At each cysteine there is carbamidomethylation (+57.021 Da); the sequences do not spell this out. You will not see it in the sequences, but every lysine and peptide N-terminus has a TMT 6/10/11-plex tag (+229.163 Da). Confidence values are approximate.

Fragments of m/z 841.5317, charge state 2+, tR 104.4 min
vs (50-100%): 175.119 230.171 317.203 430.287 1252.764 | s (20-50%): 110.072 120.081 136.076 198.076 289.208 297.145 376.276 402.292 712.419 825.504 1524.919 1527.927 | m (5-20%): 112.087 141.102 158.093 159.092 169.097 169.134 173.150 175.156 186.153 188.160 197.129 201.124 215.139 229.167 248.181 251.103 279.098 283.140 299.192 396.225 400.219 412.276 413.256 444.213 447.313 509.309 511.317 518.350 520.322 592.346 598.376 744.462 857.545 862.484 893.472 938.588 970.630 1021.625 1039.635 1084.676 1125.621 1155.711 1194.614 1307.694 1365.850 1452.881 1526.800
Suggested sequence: SLPANLLTLILER
Confidence in the match: highly likely, 90%
Modified residues: only the fixed ones | Matched intensity: 60% | Cleavages seen: 9 of 12 | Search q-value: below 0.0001 | Source protein: 3-dehydroquinate synthase (aroB, Q5N3D4) | Residues: 215-227 | Taxon: Synechococcus sp. | Order not shown by the fragments: L9-E12
Assigned peaks: 1252.764 is y11; 230.171 is tag ion; 317.203 is b1; 175.119 is y1; 430.287 is b2; 402.292 is a2; 712.419 is b5; 289.208 is a1; 825.504 is b6; 1365.850 is y12; 283.140 is internal PAN; 396.225 is internal LPAN; 169.097 is internal PA; 1155.711 is y10; 857.545 is y7; 1039.635 is b8; 197.129 is internal LT-H2O; 215.139 is internal LT; 938.588 is b7; 1084.676 is y9; 158.093 is y1-NH3; 598.376 is b4; 1021.625 is b8-H2O; 412.276 is b2-H2O; 744.462 is y6; 970.630 is y8; 509.309 is internal PANLL; 400.219 is y3-NH3; 112.087 is immonium R-NH3; 141.102 is internal PA-CO

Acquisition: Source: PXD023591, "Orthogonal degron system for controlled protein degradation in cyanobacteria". This sample is of Synechococcus elongatus PCC 7942 = FACHB-805 origin. The protein sample was treated with trypsin for digestion.